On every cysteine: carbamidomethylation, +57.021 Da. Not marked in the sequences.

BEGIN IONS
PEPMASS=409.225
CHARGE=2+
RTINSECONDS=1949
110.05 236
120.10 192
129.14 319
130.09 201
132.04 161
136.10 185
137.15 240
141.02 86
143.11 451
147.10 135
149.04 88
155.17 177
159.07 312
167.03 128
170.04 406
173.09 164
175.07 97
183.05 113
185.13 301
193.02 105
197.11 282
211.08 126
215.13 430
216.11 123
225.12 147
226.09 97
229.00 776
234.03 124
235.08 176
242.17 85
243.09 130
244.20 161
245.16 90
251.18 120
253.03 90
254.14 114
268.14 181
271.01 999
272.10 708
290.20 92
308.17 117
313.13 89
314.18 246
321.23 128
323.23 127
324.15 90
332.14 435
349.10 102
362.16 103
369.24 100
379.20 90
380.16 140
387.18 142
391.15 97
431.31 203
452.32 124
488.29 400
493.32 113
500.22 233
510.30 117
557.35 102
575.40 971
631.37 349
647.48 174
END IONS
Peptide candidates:
* ELSGVFR[+10.0083]: confident
Molecular formula: C30[13C]6H58N6[15N]4O11; Share of listed intensity explained: 27%; Backbone bonds with an ion: 5 of 6; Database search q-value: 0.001; Protein's organism: Homo sapiens
Assigned peaks: 120.10 is F immonium, 185.13 is y1, 215.13 is a2, 225.12 is b2-H2O, 243.09 is b2, 314.18 is y2-H2O, 332.14 is y2, 387.18 is b4, 431.31 is y3, 488.29 is y4, 557.35 is y5-H2O, 575.40 is y5

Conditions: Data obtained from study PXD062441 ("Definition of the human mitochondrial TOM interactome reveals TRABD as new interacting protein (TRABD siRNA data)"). Derived from Homo sapiens. Sample details: strain: HEK293 Flp-In T-REx; material: whole cell lysate; medium: SILAC DMEM high glucose with 10% dialyzed FBS; time: 72 h after siRNA transfection; silac mix: TRABD siRNA versus non-targeting siRNA. Cleaved with trypsin. Instrument and fragmentation method: Orbitrap Ascend, HCD. Fragment m/z values are accurate only to about 0.5.